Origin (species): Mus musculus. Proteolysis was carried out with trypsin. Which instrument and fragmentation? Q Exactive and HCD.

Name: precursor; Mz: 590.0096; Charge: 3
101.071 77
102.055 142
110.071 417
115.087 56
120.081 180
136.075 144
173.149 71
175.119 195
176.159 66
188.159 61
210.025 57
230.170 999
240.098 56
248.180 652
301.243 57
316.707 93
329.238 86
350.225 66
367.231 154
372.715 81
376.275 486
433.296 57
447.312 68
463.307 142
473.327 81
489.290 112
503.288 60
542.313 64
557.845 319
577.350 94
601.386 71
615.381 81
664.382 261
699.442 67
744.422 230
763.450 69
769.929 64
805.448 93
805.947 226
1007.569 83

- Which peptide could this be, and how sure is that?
  (+229.16)-VFREPFVSNSK(+229.16)
Confidence: 99%

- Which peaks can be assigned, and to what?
  immonium E at 102.055, immonium F at 120.081, tag ion at 230.170, a1 at 301.243, b3^2 at 316.707, b1 at 329.238, b4-NH3^2 at 372.715, y1 at 376.275, y2 at 463.307, b6^2 at 503.288, y3 at 577.350, b3-NH3 at 615.381, y4 at 664.382, b4-NH3 at 744.422, y5 at 763.450, y7 at 1007.569

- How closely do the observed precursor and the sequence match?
  -0.9 ppm, based on a calculated m/z of 590.0101.

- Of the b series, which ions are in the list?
  b1, b3 and b6.